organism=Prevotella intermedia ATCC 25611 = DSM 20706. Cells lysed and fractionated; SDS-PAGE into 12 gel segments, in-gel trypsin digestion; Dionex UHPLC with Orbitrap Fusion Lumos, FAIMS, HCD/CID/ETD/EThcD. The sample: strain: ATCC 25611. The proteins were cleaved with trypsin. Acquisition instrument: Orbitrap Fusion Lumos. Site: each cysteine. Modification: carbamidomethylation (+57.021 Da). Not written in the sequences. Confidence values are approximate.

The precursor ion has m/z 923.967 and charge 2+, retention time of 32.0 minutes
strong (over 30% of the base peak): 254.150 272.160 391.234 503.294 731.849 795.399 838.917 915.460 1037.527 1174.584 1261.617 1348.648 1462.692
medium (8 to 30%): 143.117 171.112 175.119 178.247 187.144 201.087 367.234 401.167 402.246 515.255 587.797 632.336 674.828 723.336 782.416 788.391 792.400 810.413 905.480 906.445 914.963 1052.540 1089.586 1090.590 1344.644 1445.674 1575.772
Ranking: {"GITINSSHIEYETAK(fo)R": "highly likely, 90%"}
Molecular formula: C79H127N23O28
Calculated mass: 1845.9221 Da
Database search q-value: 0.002
Protein's organism: Prevotella intermedia
Order not shown by the fragments: G1-I2, I9-E10, A14-K15
What each peak is: 1462.692 y12 | 1037.527 y8 | 1174.584 y9 | 1348.648 y11 | 272.160 b3 | 1261.617 y10 | 795.399 y6 | 838.917 y14^2+ | 915.460 parent-NH3^2+ | 503.294 y4 | 254.150 b3-H2O | 731.849 y12^2+ | 788.391 y13^2+ | 143.117 a2 | 171.112 b2 | 914.963 parent-H2O^2+ | 1575.772 y13 | 810.413 b8 | 632.336 y5 | 175.119 y1 | 367.234 b4-H2O | 674.828 y11^2+ | 905.480 b9-H2O | 792.400 b8-H2O | 782.416 a8 | 1052.540 b10 | 587.797 y9^2+ | 1344.644 b12 | 402.246 y3